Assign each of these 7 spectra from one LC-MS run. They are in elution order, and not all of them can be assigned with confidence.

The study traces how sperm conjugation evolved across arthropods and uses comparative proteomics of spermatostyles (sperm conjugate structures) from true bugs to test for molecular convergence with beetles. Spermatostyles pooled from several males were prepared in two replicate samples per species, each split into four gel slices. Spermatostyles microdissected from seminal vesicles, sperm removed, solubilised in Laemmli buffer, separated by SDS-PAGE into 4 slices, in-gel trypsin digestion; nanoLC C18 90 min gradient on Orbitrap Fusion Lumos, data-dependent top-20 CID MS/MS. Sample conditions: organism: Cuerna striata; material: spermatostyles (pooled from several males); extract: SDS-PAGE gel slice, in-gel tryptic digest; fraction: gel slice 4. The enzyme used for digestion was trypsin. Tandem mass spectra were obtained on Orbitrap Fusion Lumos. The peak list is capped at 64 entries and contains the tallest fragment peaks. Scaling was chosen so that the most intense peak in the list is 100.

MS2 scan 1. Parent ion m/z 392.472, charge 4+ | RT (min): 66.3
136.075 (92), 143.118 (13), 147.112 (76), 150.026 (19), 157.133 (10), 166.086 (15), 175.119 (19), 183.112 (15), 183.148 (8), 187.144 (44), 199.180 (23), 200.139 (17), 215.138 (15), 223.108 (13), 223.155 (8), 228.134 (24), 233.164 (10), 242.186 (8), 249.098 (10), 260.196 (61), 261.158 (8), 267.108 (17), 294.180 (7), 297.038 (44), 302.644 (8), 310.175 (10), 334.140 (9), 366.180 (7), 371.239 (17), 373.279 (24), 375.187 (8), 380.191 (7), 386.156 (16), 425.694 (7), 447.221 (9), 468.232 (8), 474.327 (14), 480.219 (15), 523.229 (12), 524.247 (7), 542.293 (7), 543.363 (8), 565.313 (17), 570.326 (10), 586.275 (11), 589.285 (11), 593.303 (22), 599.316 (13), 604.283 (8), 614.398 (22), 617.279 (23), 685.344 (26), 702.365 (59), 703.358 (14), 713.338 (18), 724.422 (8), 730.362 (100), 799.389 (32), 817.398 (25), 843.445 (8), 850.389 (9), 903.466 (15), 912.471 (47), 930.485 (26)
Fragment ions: {"147.11": "y1 +K", "260.20": "y2 +L", "373.28": "y3 +L", "187.14": "y3(2+)", "474.33": "y4 +T", "724.42": "y6 +SY", "228.13": "b2 +LN", "593.30": "b5 +VHE", "730.36": "b6 +H", "843.45": "b7 +I", "930.49": "b8 +S", "242.19": "y2-H2O", "310.18": "b3-NH3", "713.34": "b6-NH3", "912.47": "b8-H2O", "589.29": "b10-NH3(2+)", "702.37": "b12-NH3(2+)", "200.14": "a2", "215.14": "internal TL", "249.10": "internal HE-H2O", "267.11": "internal HE", "380.19": "internal EHI", "480.22": "internal NVHE", "136.08": "immonium Y"}
Sequence: LNVHEHISYTLLK - near certain

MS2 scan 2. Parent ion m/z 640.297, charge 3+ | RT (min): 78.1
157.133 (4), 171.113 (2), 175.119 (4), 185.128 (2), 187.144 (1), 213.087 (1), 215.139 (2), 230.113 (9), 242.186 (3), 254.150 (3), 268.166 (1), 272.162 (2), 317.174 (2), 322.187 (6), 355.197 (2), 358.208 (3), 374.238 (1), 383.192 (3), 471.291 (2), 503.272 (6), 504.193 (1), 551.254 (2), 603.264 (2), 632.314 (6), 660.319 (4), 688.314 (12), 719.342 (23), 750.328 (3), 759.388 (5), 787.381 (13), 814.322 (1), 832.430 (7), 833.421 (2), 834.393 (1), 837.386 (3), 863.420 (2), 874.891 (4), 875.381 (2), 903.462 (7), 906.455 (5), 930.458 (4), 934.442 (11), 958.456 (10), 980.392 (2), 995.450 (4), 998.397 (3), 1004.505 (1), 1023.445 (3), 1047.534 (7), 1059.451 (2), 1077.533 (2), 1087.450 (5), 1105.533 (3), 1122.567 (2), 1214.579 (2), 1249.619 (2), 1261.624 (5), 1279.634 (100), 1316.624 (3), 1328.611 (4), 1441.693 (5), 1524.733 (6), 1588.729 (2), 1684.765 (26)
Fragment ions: no assignments
Sequence: unidentified

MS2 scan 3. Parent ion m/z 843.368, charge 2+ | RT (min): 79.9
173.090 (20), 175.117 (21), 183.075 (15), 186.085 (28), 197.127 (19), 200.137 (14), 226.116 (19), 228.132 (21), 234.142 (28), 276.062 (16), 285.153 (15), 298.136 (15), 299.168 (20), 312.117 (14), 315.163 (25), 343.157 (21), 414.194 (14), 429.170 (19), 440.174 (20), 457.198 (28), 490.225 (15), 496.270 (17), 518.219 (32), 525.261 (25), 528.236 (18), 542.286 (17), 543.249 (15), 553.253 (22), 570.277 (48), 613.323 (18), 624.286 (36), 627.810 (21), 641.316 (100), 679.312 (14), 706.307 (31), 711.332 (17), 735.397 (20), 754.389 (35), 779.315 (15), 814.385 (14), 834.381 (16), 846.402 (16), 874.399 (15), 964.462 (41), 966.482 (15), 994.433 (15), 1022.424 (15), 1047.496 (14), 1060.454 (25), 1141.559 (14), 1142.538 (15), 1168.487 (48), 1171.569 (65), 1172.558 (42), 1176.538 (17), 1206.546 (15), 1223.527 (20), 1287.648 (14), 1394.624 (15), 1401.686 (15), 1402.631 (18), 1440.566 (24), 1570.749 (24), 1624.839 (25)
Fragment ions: {"1168.49": "y11", "518.22": "b5", "1060.45": "b10", "1223.53": "b11 +Y", "1440.57": "b13 +C(+57.02)G", "228.13": "y3-H2O", "285.15": "y4-H2O", "429.17": "b4-H2O", "490.23": "a5"}
Sequence: EGYPAPQGPYYC(+57.02)GVGA - toss-up

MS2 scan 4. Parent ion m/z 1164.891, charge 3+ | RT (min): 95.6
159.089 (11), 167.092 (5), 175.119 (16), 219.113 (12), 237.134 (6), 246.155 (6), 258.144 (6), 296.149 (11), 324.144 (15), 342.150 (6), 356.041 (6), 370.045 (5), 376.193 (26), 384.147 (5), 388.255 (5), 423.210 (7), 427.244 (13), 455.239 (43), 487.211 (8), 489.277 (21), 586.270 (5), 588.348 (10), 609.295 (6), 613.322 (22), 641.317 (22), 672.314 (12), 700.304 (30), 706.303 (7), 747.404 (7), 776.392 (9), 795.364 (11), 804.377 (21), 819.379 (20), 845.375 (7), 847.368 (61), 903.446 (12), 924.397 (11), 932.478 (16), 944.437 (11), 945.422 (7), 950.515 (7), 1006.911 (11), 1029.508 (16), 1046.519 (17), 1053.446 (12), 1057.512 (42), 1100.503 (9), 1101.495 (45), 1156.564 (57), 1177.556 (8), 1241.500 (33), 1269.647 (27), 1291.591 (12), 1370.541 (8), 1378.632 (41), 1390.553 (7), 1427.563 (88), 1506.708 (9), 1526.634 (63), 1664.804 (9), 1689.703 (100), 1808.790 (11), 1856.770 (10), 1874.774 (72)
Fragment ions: {"175.12": "y1 +R", "376.19": "y3 +SN", "489.28": "y4 +I", "588.35": "y5 +V", "932.48": "y8 +TNE", "1046.52": "y9 +N", "1177.56": "y10 +M", "1291.59": "y11 +N", "1378.63": "y12 +S", "1506.71": "y13 +Q", "804.38": "y14(2+) +T", "1808.79": "y17 +GSG", "700.30": "b5", "847.37": "b6 +F", "944.44": "b7 +P", "1057.51": "b8 +L", "1156.56": "b9 +V", "1269.65": "b10 +I", "1029.51": "y9-NH3", "795.36": "y14-H2O(2+)", "342.15": "b5-NH3(2+)", "819.38": "a6", "159.09": "immonium W"}
Sequence: (+57.02)-LYNDHFPLVIWQTGSGTQSNMNTNEVISNR - toss-up or LYNDH(+57.02)FPLVIWQTGSGTQSNMNTNEVISNR - long shot
Too few site-determining ions to place the modification firmly.

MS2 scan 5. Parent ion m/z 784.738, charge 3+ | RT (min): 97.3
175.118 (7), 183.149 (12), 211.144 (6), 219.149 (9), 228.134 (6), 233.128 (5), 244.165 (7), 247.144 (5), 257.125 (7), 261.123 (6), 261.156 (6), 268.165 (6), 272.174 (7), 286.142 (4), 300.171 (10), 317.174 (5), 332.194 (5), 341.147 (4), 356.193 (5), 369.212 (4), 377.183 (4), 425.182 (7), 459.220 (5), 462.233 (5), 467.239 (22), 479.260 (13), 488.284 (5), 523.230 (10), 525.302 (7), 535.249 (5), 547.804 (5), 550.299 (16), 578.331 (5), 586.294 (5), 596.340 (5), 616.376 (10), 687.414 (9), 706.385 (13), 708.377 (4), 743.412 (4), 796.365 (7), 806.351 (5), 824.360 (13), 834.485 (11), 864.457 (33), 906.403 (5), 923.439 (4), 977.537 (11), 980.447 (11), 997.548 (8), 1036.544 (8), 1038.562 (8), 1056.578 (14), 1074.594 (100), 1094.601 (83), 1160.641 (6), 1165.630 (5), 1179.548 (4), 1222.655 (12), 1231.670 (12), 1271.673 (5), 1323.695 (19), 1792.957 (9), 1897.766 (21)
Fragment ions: {"261.16": "y2 +NK", "332.19": "y3 +A", "479.26": "y4 +F", "550.30": "y5 +A", "706.39": "y7 +GV", "864.46": "y9 +GT", "977.54": "y10 +L", "1074.59": "y11 +P", "425.18": "b3 +NFY", "824.36": "b8", "923.44": "b9 +V", "980.45": "b10 +G", "1179.55": "b12 +AQ", "462.23": "y4-NH3", "1056.58": "y11-H2O", "578.33": "y12-H2O(2+)", "806.35": "b8-H2O", "906.40": "b9-NH3", "796.37": "a8", "228.13": "internal VGA", "257.13": "internal GAQ", "268.17": "internal PLG", "286.14": "internal N(+0.98)GI", "356.19": "internal VGAQ", "369.21": "internal PLGT", "525.30": "internal PLGTGV"}
Sequence: NFYGGN(+0.98)GIVGAQVPLGTGVAFANK - very likely

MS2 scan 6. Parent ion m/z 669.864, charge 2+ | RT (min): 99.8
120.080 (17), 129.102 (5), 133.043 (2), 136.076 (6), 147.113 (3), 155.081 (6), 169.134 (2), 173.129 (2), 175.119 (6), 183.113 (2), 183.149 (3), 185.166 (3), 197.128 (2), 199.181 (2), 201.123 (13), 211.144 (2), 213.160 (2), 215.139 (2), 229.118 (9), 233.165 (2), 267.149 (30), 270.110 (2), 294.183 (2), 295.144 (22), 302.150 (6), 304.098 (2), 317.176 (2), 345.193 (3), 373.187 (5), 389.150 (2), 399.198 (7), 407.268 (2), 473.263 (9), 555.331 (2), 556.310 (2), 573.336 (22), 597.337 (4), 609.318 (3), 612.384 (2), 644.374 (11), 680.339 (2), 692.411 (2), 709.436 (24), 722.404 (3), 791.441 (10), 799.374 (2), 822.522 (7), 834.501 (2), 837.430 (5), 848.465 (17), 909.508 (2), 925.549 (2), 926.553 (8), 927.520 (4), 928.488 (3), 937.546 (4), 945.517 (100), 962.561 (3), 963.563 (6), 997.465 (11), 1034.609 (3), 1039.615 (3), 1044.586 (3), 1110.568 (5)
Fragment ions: {"175.12": "y1 +R", "573.34": "y5", "644.37": "y6 +A", "791.44": "y7 +F", "848.47": "y8 +G", "945.52": "y9 +P", "473.26": "y9(2+)", "1044.59": "y10 +V", "295.14": "b2 +FF", "345.19": "y3-H2O", "555.33": "y5-H2O", "556.31": "y5-NH3", "928.49": "y9-NH3", "267.15": "a2", "155.08": "internal PG", "169.13": "internal VP-CO", "183.15": "internal PL-CO", "197.13": "internal VP", "211.14": "internal PL", "215.14": "internal LT", "302.15": "internal PGF", "373.19": "internal PGFA", "120.08": "immonium F"}
Sequence: FFVPGFAPLTSR - near certain

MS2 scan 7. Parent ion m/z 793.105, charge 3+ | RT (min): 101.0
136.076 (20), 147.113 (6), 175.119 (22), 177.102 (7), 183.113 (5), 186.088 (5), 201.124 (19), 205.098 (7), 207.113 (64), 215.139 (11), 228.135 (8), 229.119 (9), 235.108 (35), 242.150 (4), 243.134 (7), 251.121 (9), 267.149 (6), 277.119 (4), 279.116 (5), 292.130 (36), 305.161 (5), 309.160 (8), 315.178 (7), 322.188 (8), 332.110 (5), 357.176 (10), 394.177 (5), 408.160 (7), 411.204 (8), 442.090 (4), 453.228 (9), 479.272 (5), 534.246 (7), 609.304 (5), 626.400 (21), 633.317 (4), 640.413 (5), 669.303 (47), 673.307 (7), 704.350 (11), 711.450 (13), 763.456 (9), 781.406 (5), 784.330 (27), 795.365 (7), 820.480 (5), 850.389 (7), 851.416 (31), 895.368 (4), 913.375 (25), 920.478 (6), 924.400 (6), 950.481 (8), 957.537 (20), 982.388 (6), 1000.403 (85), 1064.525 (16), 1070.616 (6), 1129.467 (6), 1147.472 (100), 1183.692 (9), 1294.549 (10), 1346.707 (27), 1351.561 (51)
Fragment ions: {"175.12": "y1 +R", "626.40": "y6", "763.46": "y7 +H", "957.54": "y8 +H(+57.02)", "479.27": "y8(2+)", "1070.62": "y9 +I", "1183.69": "y10 +L", "229.12": "b2 +DL", "357.18": "b3 +Q", "704.35": "b6 +LAY", "453.23": "b4-NH3", "201.12": "a2", "136.08": "immonium Y"}
Sequence: DLQLAYVDLYLIH(+57.02)HPVGVVR - long shot or DLQLAYVDLYLIHH(+57.02)PVGVVR - long shot
Too few site-determining ions to place the modification firmly.